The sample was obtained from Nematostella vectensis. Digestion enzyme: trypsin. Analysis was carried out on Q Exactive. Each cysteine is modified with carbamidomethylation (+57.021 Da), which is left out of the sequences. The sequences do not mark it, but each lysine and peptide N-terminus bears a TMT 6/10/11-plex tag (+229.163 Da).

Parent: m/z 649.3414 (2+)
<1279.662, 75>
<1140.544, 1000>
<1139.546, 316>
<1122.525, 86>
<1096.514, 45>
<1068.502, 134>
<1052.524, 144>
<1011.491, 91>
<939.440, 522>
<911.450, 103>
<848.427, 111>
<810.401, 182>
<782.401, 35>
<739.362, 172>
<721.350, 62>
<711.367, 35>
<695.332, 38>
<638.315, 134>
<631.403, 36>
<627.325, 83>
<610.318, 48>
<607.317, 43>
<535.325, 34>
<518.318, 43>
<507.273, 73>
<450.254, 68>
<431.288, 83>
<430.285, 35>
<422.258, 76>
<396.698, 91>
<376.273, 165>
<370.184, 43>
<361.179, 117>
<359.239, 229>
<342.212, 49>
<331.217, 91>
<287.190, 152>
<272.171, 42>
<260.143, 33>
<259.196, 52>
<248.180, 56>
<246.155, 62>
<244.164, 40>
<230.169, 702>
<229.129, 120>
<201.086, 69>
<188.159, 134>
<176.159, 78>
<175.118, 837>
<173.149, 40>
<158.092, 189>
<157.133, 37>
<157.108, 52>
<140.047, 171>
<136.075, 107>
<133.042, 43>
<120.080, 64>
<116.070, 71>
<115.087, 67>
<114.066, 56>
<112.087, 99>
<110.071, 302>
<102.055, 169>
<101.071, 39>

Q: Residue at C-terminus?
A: Residue: arginine (R).

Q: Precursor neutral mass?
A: Take the m/z, subtract 1.00728, multiply what remains by 2, and you get 1296.668 Da.

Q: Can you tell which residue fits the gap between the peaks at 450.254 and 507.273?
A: gap=57.019; residue=glycine (G); residue mass=57.021

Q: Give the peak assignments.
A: y(1)+ (175.118) | y(2)+ (246.155) | y(3)+ (359.239) | y(8)+ (848.427) | y(9)+ (1011.491) | b(1)+ (287.190) | b(2)+ (450.254) | b(3)+ (507.273) | b(4)+ (638.315) | b(5)+ (739.362) | b(6)+ (810.401) | b(7)+ (939.440) | b(8)+ (1052.524) | y(1)-H2O+ (157.108) | y(1)-NH3+ (158.092) | y(2)-NH3+ (229.129) | y(3)-NH3+ (342.212) | b(5)-H2O+ (721.350) | a(1)+ (259.196) | a(2)+ (422.258) | a(4)+ (610.318) | a(5)+ (711.367) | a(6)+ (782.401) | a(7)+ (911.450) | int(AE) (201.086) | imm E (102.055) | imm R-NH3 (112.087) | imm Y (136.075) | tag ion (230.169)

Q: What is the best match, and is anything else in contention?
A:
* GYGMTAELAR, probability 99%

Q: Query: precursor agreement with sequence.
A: The calculated m/z comes out at 649.3422, for an error of -1.3 ppm.